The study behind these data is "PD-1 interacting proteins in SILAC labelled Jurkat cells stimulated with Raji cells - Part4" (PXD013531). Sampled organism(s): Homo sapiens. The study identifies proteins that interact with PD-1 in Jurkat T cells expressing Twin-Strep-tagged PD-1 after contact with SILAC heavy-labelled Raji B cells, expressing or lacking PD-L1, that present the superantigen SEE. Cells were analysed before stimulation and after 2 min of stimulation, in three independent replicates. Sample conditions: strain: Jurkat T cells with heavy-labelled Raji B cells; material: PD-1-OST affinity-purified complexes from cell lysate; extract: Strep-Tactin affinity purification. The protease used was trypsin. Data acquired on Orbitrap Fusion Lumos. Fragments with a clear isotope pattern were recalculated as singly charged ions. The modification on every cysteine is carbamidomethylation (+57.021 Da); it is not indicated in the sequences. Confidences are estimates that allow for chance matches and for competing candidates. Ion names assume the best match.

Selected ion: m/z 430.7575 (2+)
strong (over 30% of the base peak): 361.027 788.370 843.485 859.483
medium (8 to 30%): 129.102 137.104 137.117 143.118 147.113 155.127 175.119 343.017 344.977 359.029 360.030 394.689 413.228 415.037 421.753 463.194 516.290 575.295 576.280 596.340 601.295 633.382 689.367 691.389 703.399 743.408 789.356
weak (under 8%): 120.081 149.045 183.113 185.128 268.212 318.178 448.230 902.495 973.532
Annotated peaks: 155.127 is y1; 268.212 is y2; 633.382 is y5; 137.117 is y1-H2O; 463.194 is b4-NH3; 575.295 is b5-H2O; 576.280 is b5-NH3; 689.367 is b6-NH3; 421.753 is p-H2O²⁺
Assignment: QVDHLIK[Label:13C(6)15N(2)]
ID confidence: 98%
Observed mass: 859.500 Da
Residues whose order the peaks leave open: Q1-V2, D3-L5